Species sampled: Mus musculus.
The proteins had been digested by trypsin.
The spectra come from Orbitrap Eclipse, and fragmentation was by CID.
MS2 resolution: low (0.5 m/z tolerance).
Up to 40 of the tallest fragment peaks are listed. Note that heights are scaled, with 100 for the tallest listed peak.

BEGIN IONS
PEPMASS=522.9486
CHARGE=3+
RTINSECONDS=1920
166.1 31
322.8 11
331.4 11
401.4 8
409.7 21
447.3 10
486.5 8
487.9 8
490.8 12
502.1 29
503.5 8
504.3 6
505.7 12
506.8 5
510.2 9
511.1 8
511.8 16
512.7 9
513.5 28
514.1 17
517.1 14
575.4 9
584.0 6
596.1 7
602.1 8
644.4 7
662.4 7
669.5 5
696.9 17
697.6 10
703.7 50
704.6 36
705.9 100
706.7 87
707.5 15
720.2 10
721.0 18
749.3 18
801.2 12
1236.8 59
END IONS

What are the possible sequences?
(+304.21)-AAQSSPAFGDRR [99%]

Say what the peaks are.
y2++ 166.1, y4 503.5, y7++ 409.7, y11++ 596.1, b2 447.3, b3 575.4, b4 662.4, b5 749.3, b10 1236.8, b11++ 696.9, y9-H2O++ 487.9, b4-H2O 644.4, y2 or y9+++ 331.4, precursor-H2O+++ 517.1